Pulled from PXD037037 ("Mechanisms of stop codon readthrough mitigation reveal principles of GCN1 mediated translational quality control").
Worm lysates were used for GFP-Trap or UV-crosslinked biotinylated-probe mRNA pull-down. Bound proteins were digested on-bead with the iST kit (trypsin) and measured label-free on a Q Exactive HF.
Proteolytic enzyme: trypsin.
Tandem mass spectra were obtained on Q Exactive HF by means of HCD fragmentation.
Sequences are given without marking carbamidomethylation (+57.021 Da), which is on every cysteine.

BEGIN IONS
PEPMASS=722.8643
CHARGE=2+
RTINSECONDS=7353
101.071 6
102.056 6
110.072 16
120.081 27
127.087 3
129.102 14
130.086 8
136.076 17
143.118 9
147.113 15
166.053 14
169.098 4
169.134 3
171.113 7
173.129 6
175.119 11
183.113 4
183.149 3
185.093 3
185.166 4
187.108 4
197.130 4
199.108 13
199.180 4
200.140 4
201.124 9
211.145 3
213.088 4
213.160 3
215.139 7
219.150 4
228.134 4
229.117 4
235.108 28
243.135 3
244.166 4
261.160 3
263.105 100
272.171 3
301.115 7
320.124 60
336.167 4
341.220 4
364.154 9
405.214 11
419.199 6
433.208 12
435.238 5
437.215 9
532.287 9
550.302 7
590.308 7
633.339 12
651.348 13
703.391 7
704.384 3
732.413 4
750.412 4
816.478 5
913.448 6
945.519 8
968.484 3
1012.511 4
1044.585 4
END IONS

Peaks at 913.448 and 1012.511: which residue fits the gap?
The difference is 99.063, which corresponds to valine (V), residue mass 99.068.

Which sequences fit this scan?
DFGIVPTHTITPM[+15.9949] (near certain, 98%)

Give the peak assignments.
y1 = 166.053; y3 = 364.154; y8 = 913.448; y9 = 1012.511; b2 = 263.105; b3 = 320.124; b4 = 433.208; b9 = 968.484; y1-CH4SO = 102.056; y2-CH4SO = 199.108; y6-CH4SO = 651.348; b10-H2O(2+) = 532.287; a2 = 235.108; a4 = 405.214; int GI-CO = 143.118; int VP-CO = 169.134; int GI = 171.113; int IV-CO = 185.166; int VP = 197.130; int IV = 213.160; int TI = 215.139; int PTH = 336.167; int VPTH = 435.238; int PTHT = 437.215; int PTHTI = 550.302; Imm-H = 110.072; Imm-F = 120.081

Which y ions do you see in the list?
y1, y3, y8 and y9.

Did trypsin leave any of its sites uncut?
No missed cleavages.

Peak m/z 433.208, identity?
You are looking at b4 at m/z 433.208, which corresponds to the first 4 residues (DFGI), charge 1+.